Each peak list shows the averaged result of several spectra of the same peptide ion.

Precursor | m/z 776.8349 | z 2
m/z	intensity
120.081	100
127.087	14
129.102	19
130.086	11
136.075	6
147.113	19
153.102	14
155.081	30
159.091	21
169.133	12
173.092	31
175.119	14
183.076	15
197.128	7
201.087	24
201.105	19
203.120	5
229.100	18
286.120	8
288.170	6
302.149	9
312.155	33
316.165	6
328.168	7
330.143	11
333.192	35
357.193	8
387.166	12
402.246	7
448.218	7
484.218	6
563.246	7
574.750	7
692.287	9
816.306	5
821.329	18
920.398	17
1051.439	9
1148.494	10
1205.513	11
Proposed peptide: EAFGPMVEEDDWK, 99%
Share of listed intensity explained: 81%
Order not shown by the fragments: E1-A2
Assigned peaks: 147.113 -> y1 +K, 333.192 -> y2 +W, 448.218 -> y3 +D, 563.246 -> y4 +D, 692.287 -> y5 +E, 821.329 -> y6 +E, 920.398 -> y7 +V, 1051.439 -> y8 +M, 1148.494 -> y9 +P, 574.750 -> y9++, 1205.513 -> y10 +G, 201.087 -> b2 +EA, 129.102 -> y1-H2O, 130.086 -> y1-NH3, 316.165 -> y2-NH3, 183.076 -> b2-H2O, 330.143 -> b3-H2O, 387.166 -> b4-H2O, 484.218 -> b5-H2O, 173.092 -> a2, 127.087 -> internal-GP-CO, 155.081 -> internal-GP, 201.105 -> internal-PM-CO, 229.100 -> internal-PM, 286.120 -> internal-GPM, 302.149 -> internal-FGP, 328.168 -> internal-PMV, 120.081 -> immonium F, 159.091 -> immonium W

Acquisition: Organism of origin: Escherichia coli. For these spectra the fragmentation method was HCD.